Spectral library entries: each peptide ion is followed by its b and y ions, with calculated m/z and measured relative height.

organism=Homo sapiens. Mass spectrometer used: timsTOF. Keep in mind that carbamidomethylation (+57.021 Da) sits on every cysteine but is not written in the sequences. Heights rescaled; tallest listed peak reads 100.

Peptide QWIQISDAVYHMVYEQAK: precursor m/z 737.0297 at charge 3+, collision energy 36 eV
315.145:46 "b2"
346.208:34 "y3"
428.229:48 "b3"
638.314:49 "y5"
669.372:53 "b5"
669.829:31 "y11++"
727.343:50 "y12++"
737.383:31 "y6"
770.859:67 "y13++"
827.401:31 "y14++"
868.423:27 "y7"
891.430:100 "y15++"
947.972:43 "y16++"
1204.600:25 "b10"

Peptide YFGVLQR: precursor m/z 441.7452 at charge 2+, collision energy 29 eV
303.178:54 "y2"
416.262:31 "y3"
515.330:50 "y4"
572.352:100 "y5"
719.420:51 "y6"

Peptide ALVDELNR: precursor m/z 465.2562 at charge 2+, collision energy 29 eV
402.246:100 "y3"
528.266:66 "b5"
531.289:54 "y4"
646.315:34 "y5"
745.384:68 "y6"

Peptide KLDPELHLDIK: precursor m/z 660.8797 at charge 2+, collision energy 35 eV
242.186:36 "b2"
260.197:37 "y2"
357.213:66 "b3"
375.224:44 "y3"
488.308:25 "y4"
583.309:18 "b5"
625.367:100 "y5"
696.393:5 "b6"
738.451:39 "y6"
833.452:41 "b7"
867.493:25 "y7"
946.536:33 "b8"
964.546:89 "y8"
1061.563:38 "b9"
1079.573:49 "y9"
1174.647:35 "b10"
1192.657:6 "y10"

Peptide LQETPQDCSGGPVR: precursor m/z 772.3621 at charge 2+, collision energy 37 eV
242.150:86 "b2"
371.193:42 "b3"
428.262:26 "y4"
472.240:76 "b4"
485.283:12 "y5"
572.315:22 "y6"
697.352:29 "b6"
732.346:49 "y7"
847.373:20 "y8"
972.409:5 "b8"
975.431:11 "y9"
1072.484:100 "y10"
1173.484:38 "b11"
1173.532:35 "y11"
1302.574:38 "y12"

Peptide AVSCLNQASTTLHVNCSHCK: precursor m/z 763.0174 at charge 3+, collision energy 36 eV
418.175:64 "b4"
531.260:72 "b5"
821.875:68 "y14++"
878.896:81 "y15++"
878.909:53 "b16++"
935.438:83 "y16++"
1015.454:100 "y17++"
1058.970:96 "y18++"
1255.567:46 "y10"

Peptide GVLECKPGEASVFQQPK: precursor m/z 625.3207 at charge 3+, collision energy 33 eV
244.166:57 "y2"
594.306:56 "y11++"
647.351:62 "y5"
658.354:100 "y12++"
687.349:59 "b6"
738.369:85 "y13++"
746.420:63 "y6"
784.402:60 "b7"
802.891:53 "y14++"
833.452:10 "y7"
859.433:49 "y15++"
904.489:23 "y8"
970.466:74 "b9"
1041.503:78 "b10"
1128.535:23 "b11"
1187.605:88 "y11"

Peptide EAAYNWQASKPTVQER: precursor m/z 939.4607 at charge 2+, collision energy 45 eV
272.124:100 "b3"
729.389:62 "y6"
944.516:39 "y8"
1015.553:40 "y9"
1143.612:31 "y10"

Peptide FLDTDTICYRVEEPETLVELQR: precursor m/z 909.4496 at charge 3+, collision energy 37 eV
261.160:41 "b2"
376.187:70 "b3"
416.262:6 "y3"
477.234:41 "b4"
542.803:58 "y9++"
592.261:15 "b5"
607.325:54 "y10++"
644.373:22 "y5"
692.832:42 "b11++"
721.380:69 "y12++"
757.353:44 "b12++"
757.457:14 "y6"
799.431:42 "y13++"
806.393:36 "b7"
821.875:65 "b13++"
858.504:23 "y7"
880.963:36 "y14++"
960.978:100 "y15++"
966.424:62 "b8"
987.547:15 "y8"
1017.520:47 "y16++"
1041.988:26 "b17++"
1068.044:43 "y17++"
1084.600:29 "y9"
1125.557:41 "y18++"
1129.487:27 "b9"
1176.081:28 "y19++"
1212.586:35 "b20++"
1213.642:28 "y10"
1233.594:41 "y20++"
1290.136:33 "y21++"

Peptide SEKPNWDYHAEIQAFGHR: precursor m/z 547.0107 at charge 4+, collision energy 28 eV
258.638:93 "y4++"
312.178:69 "y2"
369.199:90 "y3"
516.268:40 "y4"
556.273:50 "b5"
579.254:86 "b9++"
583.297:55 "y10++"
587.305:64 "y5"
614.773:62 "b10++"
664.828:55 "y11++"
679.294:80 "b11++"
715.363:20 "y6"
722.342:100 "y12++"
742.352:42 "b6"
828.448:32 "y7"
835.384:58 "b14++"
857.379:9 "b7"
1028.527:37 "y9"